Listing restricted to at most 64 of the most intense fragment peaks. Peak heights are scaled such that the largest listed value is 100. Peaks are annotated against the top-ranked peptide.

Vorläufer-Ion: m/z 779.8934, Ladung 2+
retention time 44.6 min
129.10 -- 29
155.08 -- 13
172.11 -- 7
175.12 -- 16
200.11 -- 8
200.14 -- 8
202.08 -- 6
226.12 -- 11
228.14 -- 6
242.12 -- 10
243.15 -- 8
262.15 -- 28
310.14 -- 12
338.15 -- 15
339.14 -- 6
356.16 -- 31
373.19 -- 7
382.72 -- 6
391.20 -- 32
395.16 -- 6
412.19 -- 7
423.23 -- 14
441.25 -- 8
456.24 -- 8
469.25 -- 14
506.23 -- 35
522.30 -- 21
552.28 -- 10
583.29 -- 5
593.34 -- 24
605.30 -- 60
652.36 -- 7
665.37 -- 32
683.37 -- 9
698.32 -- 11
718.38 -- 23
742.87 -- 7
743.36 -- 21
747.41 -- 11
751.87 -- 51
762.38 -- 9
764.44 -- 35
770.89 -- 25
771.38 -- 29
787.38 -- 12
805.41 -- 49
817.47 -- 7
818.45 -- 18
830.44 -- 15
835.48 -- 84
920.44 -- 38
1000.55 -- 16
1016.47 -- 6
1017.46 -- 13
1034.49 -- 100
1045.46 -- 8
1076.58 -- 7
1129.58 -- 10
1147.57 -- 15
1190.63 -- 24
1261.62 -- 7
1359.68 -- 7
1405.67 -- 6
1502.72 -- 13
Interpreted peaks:
175.12	y1
456.24	y4
683.37	y6
830.44	y7
1000.55	y9
1129.58	y10
1359.68	y12
200.11	b2
412.19	b4-H2O
172.11	a2
770.89	p-H2O++
771.38	p-NH3++
Best match: QATEEGLFNLSGHR (probable, 90%)
Formula: C66H103N21O23
Precursor error: +12.0 ppm
Intensity explained: 13%
Bonds covered: 7 of 13
Order not shown by the fragments: Q1-A2, T3-E4, G6-L7, N9-L10, S11-H13
Probable second peptide in the scan: KNPPDIVAPGSNINDSIVDESR, charge 3, m/z 779.74; its peaks: b2 243.15, y2 262.15, y3 391.20, y4 506.23, b5 552.28, y5 605.30, b6 665.37, y6 718.38, b7 764.44, y7 805.41, b8 835.48, y8 920.44, y9 1034.49, b11 1076.58, y10 1147.57, b12 1190.63, y11 1261.62, y13 1405.67, y14 1502.72

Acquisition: Sample conditions: material: bacterial cells; medium: meat simulation medium; time: exponential growth phase. Protein cleavage by trypsin. Instrument: Q Exactive HF-X (fragmentation by HCD).